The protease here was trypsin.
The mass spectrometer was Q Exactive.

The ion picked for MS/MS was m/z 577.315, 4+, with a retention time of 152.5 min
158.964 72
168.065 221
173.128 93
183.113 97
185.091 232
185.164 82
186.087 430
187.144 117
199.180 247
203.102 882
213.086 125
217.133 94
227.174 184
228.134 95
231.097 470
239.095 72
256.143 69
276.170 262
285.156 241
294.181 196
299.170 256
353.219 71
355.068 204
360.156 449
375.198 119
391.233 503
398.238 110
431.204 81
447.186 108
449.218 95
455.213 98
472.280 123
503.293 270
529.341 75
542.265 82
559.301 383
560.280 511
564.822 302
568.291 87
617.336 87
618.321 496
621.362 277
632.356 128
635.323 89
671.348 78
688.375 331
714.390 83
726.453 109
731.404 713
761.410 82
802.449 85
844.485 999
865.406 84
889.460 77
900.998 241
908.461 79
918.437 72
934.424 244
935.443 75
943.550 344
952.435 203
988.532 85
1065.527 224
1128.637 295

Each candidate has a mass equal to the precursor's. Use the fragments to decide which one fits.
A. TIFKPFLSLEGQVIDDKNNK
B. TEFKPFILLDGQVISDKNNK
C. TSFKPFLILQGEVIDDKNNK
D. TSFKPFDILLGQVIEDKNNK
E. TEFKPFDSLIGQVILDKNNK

E, which is TEFKPFDSLIGQVILDKNNK.

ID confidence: firm, 99%
Fragment ions: 375.198: y3; 503.293: y4; 618.321: y5; 731.404: y6; 844.485: y7; 943.550: y8; 472.280: y8(2+); 1128.637: y10; 564.822: y10(2+); 621.362: y11(2+); 900.998: y16(2+); 231.097: b2; 865.406: b7; 952.435: b8; 1065.527: b9; 213.086: b2-H2O; 360.156: b3-H2O; 934.424: b8-H2O; 203.102: a2; 186.087: GQ internal; 199.180: LI-CO internal; 227.174: LI internal; 228.134: QV internal; 276.170: FK internal; 285.156: GQV internal; 299.170: IGQ internal; 398.238: IGQV internal; 447.186: PFDS internal